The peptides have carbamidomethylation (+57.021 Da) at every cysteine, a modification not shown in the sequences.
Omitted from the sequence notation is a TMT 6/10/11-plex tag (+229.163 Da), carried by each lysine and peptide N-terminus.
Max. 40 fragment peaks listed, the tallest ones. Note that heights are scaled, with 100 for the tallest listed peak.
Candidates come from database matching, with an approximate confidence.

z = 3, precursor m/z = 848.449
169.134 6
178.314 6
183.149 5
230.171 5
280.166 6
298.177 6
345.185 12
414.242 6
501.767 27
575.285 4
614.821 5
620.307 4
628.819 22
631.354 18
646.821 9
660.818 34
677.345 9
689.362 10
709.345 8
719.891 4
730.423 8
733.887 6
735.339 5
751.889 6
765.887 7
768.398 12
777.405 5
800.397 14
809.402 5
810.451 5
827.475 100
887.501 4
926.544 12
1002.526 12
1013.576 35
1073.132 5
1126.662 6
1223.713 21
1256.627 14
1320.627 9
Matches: {"RGMDVVDM(ox)GNPLSVPVGGATLGR": 0.99}
Mods: oxidation on M8 | Formula: C104[13C]4H184N31[15N]O34S2 | Calculated monoisotopic mass: 2542.3199 Da | Bonds covered: 11 of 22 | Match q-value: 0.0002 | Taxon: Arabidopsis thaliana
Peak labels: 230.171 cleaved tag, 280.166 internal PLS-H2O, 298.177 internal PLS, 345.185 b4²⁺, 414.242 y9²⁺, 501.767 b7²⁺, 575.285 b8²⁺, 631.354 y7, 660.818 b10²⁺, 689.362 b4, 709.345 b11²⁺, 730.423 y8, 765.887 b12²⁺, 800.397 b13-H2O²⁺, 809.402 b13²⁺, 810.451 y9-NH3, 827.475 y9, 887.501 b6, 926.544 y10, 1002.526 b7, 1013.576 y11, 1126.662 y12, 1223.713 y13, 1256.627 b10-CH4SO, 1320.627 b10

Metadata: organism=Arabidopsis thaliana. The proteins were cleaved with trypsin. MS/MS on Orbitrap Fusion Lumos, fragmentation by HCD.